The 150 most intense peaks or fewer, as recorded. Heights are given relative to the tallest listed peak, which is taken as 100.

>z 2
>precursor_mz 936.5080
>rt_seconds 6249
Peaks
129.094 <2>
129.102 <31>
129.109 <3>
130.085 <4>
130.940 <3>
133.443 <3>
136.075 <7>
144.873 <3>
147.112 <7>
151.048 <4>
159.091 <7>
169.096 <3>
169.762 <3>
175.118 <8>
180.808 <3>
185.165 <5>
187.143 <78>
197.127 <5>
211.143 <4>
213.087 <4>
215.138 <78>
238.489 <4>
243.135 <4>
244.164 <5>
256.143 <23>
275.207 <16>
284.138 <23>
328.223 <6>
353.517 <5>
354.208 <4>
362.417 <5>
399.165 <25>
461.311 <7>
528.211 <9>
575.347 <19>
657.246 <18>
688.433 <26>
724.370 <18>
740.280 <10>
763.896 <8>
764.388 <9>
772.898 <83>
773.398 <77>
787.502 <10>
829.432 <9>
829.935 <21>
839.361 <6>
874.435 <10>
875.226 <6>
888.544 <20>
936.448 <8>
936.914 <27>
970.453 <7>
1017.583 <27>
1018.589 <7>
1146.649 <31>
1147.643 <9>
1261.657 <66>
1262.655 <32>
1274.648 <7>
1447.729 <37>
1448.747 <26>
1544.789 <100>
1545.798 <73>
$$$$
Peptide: TILPWDEETVINSVKK (confidence 0.99)
Modifications: none
Monoisotopic mass: 1871.0040 Da
Mass error: -1.4 ppm
Cleavages seen: 12 of 15
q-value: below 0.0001
Protein's organism: Mytilus edulis
Stretches of unproven order: T1-I2, D6-E7, S13-V14
Peak identities:
- 1544.789: y13
- 772.898: y13 2+
- 187.143: a2
- 215.138: b2
- 773.398: y13 2+ isotope
- 1545.798: y13 isotope
- 1261.657: y11
- 1447.729: y12
- 1262.655: y11 isotope
- 129.102: y1-H2O
- 1017.583: y9
- 688.433: y6
- 399.165: internal-PWD
- 284.138: internal-PW
- 256.143: internal-PW-CO
- 888.544: y8
- 575.347: y5
- 657.246: internal-PWDEE
- 724.370: y12 2+
- 275.207: y2
- 787.502: y7
- 829.432: y14 2+
- 764.388: y13-NH3 2+
- 763.896: y13-H2O 2+
- 159.091: Imm-W
- 461.311: y4
- 147.112: y1
- 1018.589: y9 isotope
- 328.223: b3
- 197.127: b2-H2O
- 130.085: y1-NH3
- 211.143: internal-LP

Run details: Sample species: Mytilus edulis. Sample conditions: material: digestive gland mitochondria; extract: phosphoprotein enrichment; treatment: hypoxia-reoxygenation (10 min anoxia, 15 min reoxygenation). The proteins underwent trypsin digestion. These spectra were measured on Q Exactive.